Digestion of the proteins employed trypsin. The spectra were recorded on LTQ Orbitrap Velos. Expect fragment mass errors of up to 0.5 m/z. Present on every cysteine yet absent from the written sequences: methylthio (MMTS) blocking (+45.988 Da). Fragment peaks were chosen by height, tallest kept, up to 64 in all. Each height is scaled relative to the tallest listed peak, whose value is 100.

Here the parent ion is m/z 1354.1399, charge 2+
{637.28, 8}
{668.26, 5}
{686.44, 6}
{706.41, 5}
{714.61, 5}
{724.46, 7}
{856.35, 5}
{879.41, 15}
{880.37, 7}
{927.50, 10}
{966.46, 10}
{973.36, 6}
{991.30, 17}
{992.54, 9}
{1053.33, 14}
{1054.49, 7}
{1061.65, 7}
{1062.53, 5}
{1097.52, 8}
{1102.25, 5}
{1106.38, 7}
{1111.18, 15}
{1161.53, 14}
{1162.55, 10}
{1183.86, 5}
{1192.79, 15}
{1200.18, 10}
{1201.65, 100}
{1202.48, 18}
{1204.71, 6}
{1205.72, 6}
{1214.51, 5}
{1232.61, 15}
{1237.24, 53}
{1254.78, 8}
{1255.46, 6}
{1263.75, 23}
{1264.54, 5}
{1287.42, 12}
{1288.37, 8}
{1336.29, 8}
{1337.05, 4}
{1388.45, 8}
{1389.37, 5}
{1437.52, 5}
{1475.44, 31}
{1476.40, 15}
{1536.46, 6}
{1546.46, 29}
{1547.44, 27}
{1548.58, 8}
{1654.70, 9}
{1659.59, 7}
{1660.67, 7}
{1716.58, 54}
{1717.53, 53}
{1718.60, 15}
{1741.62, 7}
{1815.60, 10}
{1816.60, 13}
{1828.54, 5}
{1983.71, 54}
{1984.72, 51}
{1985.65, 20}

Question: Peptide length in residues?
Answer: Residues: 26.

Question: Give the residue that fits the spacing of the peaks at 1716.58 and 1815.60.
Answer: Between the peaks lies a gap of 99.02, matching valine (V), for which the residue mass is 99.07.

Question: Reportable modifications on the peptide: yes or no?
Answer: Nope.

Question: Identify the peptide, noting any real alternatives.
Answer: YAAPAYSPAVGIASTSFSSPHSNYVY - very strong

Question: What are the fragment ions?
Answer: 1201.65 -> y23++ | 1716.58 -> y16+ | 1983.71 -> y19+ | 1717.53 -> y16+ isotope | 1237.24 -> y24++ | 1984.72 -> y19+ isotope | 1475.44 -> y13+ | 1546.46 -> y14+ | 1547.44 -> y14+ isotope | 1263.75 -> b25++ or y25-H2O++ | 991.30 -> b10+ | 879.41 -> y7+ | 1232.61 -> b13+ | 1476.40 -> y13+ isotope | 1053.33 -> y9+ | 1161.53 -> b12+ | 1816.60 -> y17+ isotope | 1287.42 -> y11+ | 1200.18 -> y10+ | 1815.60 -> y17+ | 1162.55 -> b12+ isotope | 966.46 -> y8+ | 1654.70 -> b17+ | 637.28 -> b6+ | 1388.45 -> y12+ | 1288.37 -> y11+ isotope | 1660.67 -> y15+ isotope | 880.37 -> y7+ isotope | 1054.49 -> y9+ isotope | 1659.59 -> y15+ | 1741.62 -> b18+ | 973.36 -> b10-H2O+ | 1214.51 -> b13-H2O+ | 1389.37 -> y12+ isotope | 1828.54 -> b19+

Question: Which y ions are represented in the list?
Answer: y7, y8, y9, y10, y11, y12, y13, y14, y15, y16, y17, y19, y23 and y24.

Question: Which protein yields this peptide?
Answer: Cuticle protein (BEMITA_LOCUS4226, A0A9P0EYZ4), residues 226 to 251.

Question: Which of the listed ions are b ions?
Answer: b6, b10, b12, b13, b17, b18 and b19.

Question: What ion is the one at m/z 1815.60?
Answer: The peak at m/z 1815.60 comes from y17+, that is, the last 17 residues (VGIASTSFSSPHSNYVY), charge 1+.